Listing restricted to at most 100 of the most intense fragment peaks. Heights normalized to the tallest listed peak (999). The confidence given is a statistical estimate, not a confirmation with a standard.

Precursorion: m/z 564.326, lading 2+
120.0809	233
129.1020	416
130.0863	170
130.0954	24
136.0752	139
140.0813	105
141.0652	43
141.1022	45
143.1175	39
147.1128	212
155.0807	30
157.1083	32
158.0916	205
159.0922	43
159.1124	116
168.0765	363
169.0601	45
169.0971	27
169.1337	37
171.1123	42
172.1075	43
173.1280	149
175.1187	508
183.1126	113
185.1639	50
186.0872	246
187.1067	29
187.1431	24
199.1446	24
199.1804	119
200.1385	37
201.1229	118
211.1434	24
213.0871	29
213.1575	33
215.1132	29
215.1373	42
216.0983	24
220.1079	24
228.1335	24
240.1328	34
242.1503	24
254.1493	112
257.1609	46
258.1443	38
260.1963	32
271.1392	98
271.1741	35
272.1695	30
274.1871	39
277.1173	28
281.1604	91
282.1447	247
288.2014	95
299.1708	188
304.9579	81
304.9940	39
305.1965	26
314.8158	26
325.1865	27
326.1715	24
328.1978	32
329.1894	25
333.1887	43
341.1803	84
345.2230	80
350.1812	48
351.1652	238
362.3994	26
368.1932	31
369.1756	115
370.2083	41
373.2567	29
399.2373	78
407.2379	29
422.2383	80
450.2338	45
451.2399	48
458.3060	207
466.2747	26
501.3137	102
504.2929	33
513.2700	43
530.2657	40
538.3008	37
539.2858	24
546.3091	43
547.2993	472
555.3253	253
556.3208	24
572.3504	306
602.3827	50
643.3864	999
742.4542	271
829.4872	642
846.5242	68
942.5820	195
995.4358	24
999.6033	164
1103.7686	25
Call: QGLSVAAQVVR (0.99)
Modified residues: none
Chemical formula: C48H86N16O15
Monoisotopic mass: 1126.6459 Da
Bonds covered: 9 of 10
Taxon: Mus musculus
Measured neutral mass: 1126.637 Da
Order not fixed by the main ion series: Q1-G2
Annotation: y6 643.39, y8 829.49, y1 175.12, b2-H2O 168.08, y5 572.35, y7 742.45, parent-H2O 2+ 555.33, b3-NH3 282.14, b2 186.09, a2 158.09, b3 299.17, LS-CO internal 173.13, LS internal 201.12, SV-CO internal 159.11, b4-NH3 369.18, LS-H2O internal 183.11, y4 501.31, AAQ internal 271.14, b3-H2O 281.16, y2-NH3 257.16, b2-NH3 169.06, GL internal 171.11, VAAQ internal 370.21, y2 274.19, GL-CO internal 143.12, GLS internal 258.14, b6-H2O 538.30, QV-CO internal 200.14, a3 271.17, GLS-H2O internal 240.13, y1-H2O 157.11, b4-H2O 368.19, y3 373.26, SV internal 187.11, SV-H2O internal 169.10, QV internal 228.13, b6-NH3 539.29, VV internal 199.14, VAA internal 242.15

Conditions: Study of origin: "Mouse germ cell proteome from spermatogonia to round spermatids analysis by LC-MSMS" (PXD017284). Species: Mus musculus. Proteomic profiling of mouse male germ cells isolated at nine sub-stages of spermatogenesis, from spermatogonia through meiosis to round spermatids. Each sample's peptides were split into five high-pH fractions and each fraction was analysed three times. Sample details: material: male germ cells; fraction: fraction 4. The protease used was trypsin. Instrument and fragmentation method: Q Exactive HF, HCD.